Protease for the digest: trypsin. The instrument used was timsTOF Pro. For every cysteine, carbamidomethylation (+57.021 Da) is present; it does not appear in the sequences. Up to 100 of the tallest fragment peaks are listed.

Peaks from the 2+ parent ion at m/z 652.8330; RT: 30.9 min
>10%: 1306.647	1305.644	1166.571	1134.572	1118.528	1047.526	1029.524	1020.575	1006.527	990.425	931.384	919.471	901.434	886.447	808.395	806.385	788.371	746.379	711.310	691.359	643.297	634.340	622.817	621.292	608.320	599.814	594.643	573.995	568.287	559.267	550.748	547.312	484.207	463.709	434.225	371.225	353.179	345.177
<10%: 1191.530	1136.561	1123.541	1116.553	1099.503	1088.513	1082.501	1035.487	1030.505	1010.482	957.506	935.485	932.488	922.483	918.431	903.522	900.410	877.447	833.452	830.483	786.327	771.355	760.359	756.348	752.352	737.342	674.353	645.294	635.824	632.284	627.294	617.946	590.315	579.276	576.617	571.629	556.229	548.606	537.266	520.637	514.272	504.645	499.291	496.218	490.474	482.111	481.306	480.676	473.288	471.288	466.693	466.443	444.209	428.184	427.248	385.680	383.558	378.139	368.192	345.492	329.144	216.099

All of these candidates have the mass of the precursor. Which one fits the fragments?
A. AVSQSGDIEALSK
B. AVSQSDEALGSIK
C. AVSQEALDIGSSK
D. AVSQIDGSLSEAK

Final answer: D, AVSQIDGSLSEAK. The matched b and y ions number 5 for A, 4 for B, 3 for C and 9 for D.

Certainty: near certain
Labelled peaks: internal GSLS = 345.18 | b4-18 = 368.19 | y4 = 434.23 | internal SQID = 444.21 | b5 = 499.29 | y5 = 547.31 | y11-17^2 = 559.27 | y12-18^2 = 608.32 | y6 = 634.34 | y7 = 691.36 | y8-18 = 788.37 | y8 = 806.39 | y9 = 919.47 | y10-18 = 1029.52 | y10-17 = 1030.51 | y10 = 1047.53 | y11-18 = 1116.55 | y11 = 1134.57